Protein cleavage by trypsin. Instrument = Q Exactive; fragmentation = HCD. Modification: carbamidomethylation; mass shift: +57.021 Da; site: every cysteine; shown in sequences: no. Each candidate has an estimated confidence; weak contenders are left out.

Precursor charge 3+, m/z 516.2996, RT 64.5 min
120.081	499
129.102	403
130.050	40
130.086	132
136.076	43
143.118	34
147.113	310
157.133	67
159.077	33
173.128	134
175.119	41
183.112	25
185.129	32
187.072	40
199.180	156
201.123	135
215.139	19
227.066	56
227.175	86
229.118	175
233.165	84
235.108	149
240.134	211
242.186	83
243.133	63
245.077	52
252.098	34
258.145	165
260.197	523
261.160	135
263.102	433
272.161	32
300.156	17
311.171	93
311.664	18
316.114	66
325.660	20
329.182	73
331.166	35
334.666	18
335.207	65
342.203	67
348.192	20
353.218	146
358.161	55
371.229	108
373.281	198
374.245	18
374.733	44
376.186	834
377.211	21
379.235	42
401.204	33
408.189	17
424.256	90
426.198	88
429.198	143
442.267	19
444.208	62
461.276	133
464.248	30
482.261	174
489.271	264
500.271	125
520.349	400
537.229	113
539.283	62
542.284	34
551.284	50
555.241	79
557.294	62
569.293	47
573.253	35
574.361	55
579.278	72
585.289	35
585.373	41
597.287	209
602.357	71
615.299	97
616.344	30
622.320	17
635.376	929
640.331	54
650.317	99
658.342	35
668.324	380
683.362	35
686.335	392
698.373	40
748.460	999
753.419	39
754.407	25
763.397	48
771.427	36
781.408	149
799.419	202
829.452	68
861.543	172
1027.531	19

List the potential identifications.
Q[Deamidated]KIEDALIDFLLK (0.99)

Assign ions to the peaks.
120.081 imm(F), 129.102 y1-H2O, 130.086 y1-NH3, 147.113 y1, 157.133 int(AL-CO), 159.077 int(DA-CO), 185.129 int(AL), 187.072 int(DA), 199.180 int(LI-CO), 201.123 int(ID-CO), 215.139 int(IE-CO), 227.066 int(ED-H2O), 227.175 int(LI), 229.118 int(ID), 233.165 int(FL-CO), 235.108 int(DF-CO), 240.134 b2-H2O, 242.186 y2-H2O, 243.133 int(IE), 245.077 int(ED), 258.145 b2, 260.197 y2, 261.160 int(FL), 263.102 int(DF), 300.156 int(DAL), 316.114 int(EDA), 334.666 b6-H2O^2, 342.203 int(LID), 353.218 b3-H2O, 358.161 int(IED), 371.229 b3, 373.281 y3, 374.245 int(FLL), 374.733 y6^2, 376.186 int(IDF), 429.198 int(IEDA), 482.261 b4-H2O, 489.271 int(LIDF), 500.271 b4, 520.349 y4, 597.287 b5-H2O, 615.299 b5, 635.376 y5, 658.342 a6, 668.324 b6-H2O, 686.335 b6, 748.460 y6, 771.427 a7, 781.408 b7-H2O, 799.419 b7, 861.543 y7, 1027.531 b9

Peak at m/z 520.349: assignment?
The peak at m/z 520.349 is y4: the last 4 residues (FLLK), charge 1+.